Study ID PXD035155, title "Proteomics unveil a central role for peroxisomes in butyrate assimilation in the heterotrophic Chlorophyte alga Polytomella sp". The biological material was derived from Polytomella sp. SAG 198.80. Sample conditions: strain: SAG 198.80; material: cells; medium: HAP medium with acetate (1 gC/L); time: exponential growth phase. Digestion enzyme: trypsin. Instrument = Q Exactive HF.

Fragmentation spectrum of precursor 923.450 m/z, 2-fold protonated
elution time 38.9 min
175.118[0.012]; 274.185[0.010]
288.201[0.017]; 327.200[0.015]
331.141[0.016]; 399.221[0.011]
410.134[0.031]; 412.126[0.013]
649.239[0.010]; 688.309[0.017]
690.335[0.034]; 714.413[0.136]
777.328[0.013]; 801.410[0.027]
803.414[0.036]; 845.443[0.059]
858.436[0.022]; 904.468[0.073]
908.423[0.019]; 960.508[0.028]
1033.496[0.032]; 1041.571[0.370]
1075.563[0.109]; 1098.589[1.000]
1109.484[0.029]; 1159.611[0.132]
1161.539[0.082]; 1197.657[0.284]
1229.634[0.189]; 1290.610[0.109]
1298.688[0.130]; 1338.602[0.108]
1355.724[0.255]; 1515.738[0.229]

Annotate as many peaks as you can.
175.118,y1 +R
288.201,y2 +L
714.413,y6
845.443,y7 +M
1041.571,y9 +PV
1098.589,y10 +G
1197.657,y11 +V
1298.688,y12 +T
1355.724,y13 +G
1515.738,y14 +C[+57.0215]
331.141,b3 +MAQ
649.239,b6 +C[+57.0215]GT

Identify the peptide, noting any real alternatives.
MAQC[+57.0215]GTVGPVMPLSELR (99%)

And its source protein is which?
Long-chain-fatty-acid--CoA ligase (PPAR00522_LOCUS1212, A0A7S0UJY6, Polytomella parva), residues 435 to 451.

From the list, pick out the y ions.
y1, y2, y6, y7, y9, y10, y11, y12, y13 and y14.